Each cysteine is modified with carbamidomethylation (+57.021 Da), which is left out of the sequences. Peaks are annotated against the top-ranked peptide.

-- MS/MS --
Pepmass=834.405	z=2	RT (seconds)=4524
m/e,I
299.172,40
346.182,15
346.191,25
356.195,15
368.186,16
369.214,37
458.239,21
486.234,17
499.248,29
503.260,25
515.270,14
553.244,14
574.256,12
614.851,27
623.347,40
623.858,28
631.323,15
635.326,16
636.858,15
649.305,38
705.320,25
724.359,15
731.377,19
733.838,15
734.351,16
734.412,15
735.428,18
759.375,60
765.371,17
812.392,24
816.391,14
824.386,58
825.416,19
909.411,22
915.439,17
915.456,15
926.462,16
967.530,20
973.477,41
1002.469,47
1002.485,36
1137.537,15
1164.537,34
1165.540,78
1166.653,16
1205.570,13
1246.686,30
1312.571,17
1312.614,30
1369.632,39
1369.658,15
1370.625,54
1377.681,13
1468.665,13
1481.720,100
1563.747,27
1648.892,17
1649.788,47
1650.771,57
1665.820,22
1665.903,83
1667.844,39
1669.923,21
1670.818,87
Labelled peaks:
299.17: b3
346.18: y3
356.20: b4
486.23: b5-17
503.26: b5
631.32: y6
649.31: b6-17
759.38: y7
909.41: b8
1002.47: y9
1165.54: y10
1312.61: y11
1369.63: y12
1370.63: y12 13C
Proposed sequence: NAIGFYGWQS(fo)GLGNR (85%)
PTMs: formylation on S10
Molecular formula: C75H106N22O22
Explained intensity: 27%
Bond coverage: 7 of 14
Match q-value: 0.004
Residues the ladder does not order: N1-I3, G7-W8, S10-L12, G13-R15

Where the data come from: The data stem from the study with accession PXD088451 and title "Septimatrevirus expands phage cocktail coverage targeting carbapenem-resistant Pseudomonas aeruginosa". Protease: trypsin. Spectrometer: timsTOF HT.